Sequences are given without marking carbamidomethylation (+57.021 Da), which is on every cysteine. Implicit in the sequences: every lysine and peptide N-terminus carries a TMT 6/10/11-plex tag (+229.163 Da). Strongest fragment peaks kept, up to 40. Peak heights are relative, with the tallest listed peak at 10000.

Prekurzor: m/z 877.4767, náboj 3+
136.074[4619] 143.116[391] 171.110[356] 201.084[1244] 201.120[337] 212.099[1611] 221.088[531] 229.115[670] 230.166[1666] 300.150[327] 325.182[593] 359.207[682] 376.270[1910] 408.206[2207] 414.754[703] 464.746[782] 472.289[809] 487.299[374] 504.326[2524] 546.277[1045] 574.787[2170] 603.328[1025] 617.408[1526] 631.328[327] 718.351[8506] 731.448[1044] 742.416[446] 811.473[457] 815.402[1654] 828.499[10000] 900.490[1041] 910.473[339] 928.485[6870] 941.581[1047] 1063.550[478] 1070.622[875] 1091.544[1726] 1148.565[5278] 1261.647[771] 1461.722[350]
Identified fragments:
m/z 376.270: y1 +K
m/z 504.326: y2 +Q
m/z 617.408: y3 +I
m/z 731.448: y4 +N
m/z 828.499: y5 +P
m/z 414.754: y5^2+
m/z 941.581: y6 +I
m/z 1070.622: y7 +E
m/z 359.207: b1 +E
m/z 472.289: b2 +I
m/z 603.328: b3 +M
m/z 718.351: b4 +D
m/z 815.402: b5 +P
m/z 928.485: b6 +L
m/z 1091.544: b7 +Y
m/z 1148.565: b8 +G
m/z 1261.647: b9 +I
m/z 1461.722: b11 +AE
m/z 487.299: y2-17
m/z 811.473: y5-17
m/z 910.473: b6-18
m/z 900.490: a6
m/z 1063.550: a7
m/z 143.116: int. GI-28
m/z 171.110: int. GI
m/z 201.084: int. AE
m/z 201.120: int. EV-28
m/z 212.099: int. PN
m/z 221.088: int. YG
m/z 229.115: int. EV
m/z 300.150: int. AEV
m/z 325.182: int. IPN
m/z 136.074: immonium Y
m/z 230.166: intact tag
Candidate peptides:
1. EIMDPLYGIAEVEIPNIQK - 99%
Modified residues: only the fixed ones | Formula: C114[13C]8H198N24[15N]2O35S | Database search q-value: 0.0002 | Protein: Rho GTPase-activating protein 17 (Arhgap17, Q3UIA2) | Location: 118-136 | Species: Mus musculus | Residues whose order the peaks leave open: A10-E11

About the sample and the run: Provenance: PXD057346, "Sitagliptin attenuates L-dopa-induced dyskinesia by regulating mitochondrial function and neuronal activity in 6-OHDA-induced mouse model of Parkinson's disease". Taxonomy: Mus musculus. The study tests whether sitagliptin, an antidiabetic drug, reduces L-dopa-induced dyskinesia in a mouse model of Parkinson's disease made by unilateral 6-OHDA lesion. Lesioned mice received L-dopa with vehicle or with sitagliptin for 11 days, and striatal proteomes were compared by TMT 11-plex labelling with high-pH fractionation. Conditions of this sample: run type: fraction series; material: striatum; mixed conditions: vehicle + L-dopa and sitagliptin + L-dopa; fraction: fraction 03. Digest: trypsin. Fragmentation was carried out by HCD, with Orbitrap Exploris 240 as the instrument.